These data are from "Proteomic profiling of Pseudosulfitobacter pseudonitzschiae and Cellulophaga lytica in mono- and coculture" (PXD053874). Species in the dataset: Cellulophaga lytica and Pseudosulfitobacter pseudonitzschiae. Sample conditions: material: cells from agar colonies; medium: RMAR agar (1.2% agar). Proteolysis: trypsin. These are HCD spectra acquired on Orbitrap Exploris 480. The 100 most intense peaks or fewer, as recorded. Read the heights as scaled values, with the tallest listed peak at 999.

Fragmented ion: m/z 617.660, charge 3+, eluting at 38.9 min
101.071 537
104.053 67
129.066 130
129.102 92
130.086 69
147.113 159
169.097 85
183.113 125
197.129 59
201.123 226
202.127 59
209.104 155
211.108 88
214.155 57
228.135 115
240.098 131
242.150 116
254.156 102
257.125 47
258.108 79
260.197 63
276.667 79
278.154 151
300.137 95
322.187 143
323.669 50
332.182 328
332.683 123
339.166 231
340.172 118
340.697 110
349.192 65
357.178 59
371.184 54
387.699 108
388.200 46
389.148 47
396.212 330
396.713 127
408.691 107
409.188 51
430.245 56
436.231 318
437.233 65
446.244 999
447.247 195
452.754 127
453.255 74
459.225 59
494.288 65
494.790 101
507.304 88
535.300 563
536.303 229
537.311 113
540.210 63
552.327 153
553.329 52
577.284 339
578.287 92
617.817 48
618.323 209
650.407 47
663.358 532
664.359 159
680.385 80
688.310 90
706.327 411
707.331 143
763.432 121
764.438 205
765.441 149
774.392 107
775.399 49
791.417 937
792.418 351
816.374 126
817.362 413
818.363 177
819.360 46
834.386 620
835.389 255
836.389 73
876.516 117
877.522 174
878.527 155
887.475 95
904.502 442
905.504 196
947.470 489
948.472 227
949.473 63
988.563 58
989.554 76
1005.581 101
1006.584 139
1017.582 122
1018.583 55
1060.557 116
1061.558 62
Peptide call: AHINVQQLLQEMPAMK [firm]
PTMs: none; Share of listed intensity explained: 77%; Bonds covered: 14 of 15; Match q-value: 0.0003; Protein match: Outer membrane chaperone Skp (OmpH) (Celly_1948, F0RD69); Taxon: Cellulophaga lytica; Measured neutral mass: 1849.958 Da; Cleavage: one end was not made by the enzyme
Peak labels: 101.071 [Imm-Q] | 104.053 [Imm-M] | 129.102 [y1-H2O+] | 130.086 [y1-NH3+] | 147.113 [y1+] | 169.097 [int PA] | 209.104 [b2+] | 214.155 [int QL-CO] | 228.135 [int IN] | 240.098 [int QE-H2O] | 242.150 [int QL] | 257.125 [int QQ] | 258.108 [int QE] | 278.154 [y2+] | 300.137 [int MPA] | 322.187 [b3+] | 323.669 [b6-NH3++] | 332.182 [b6++] | 332.683 [b6++ iso1] | 349.192 [y3+] | 387.699 [b7-NH3++] | 388.200 [b7-NH3++ iso1] | 389.148 [int QEM] | 396.212 [b7++] | 396.713 [b7++ iso1] | 408.691 [y7-H2O++] | 436.231 [b4+] | 437.233 [b4+ iso1] | 446.244 [y4+] | 447.247 [y4+ iso1] | 452.754 [b8++] | 453.255 [b8++ iso1] | 507.304 [a5+] | 535.300 [b5+] | 536.303 [b5+ iso1] | 537.311 [b5+ iso2] | 577.284 [y5+] | 578.287 [y5+ iso1] | 663.358 [b6+] | 664.359 [b6+ iso1] | 688.310 [y6-H2O+] | 706.327 [y6+] | 707.331 [y6+ iso1] | 774.392 [b7-NH3+] | 775.399 [b7-NH3+ iso1] | 791.417 [b7+] | 792.418 [b7+ iso1] | 816.374 [y7-H2O+] | 817.362 [y7-NH3+] | 818.363 [y7-NH3+ iso1] | 819.360 [y7-NH3+ iso2] | 834.386 [y7+] | 835.389 [y7+ iso1] | 836.389 [y7+ iso2] | 887.475 [b8-NH3+] | 904.502 [b8+] | 905.504 [b8+ iso1] | 947.470 [y8+] | 948.472 [y8+ iso1] | 949.473 [y8+ iso2] | 1017.582 [b9+] | 1018.583 [b9+ iso1] | 1060.557 [y9+] | 1061.558 [y9+ iso1]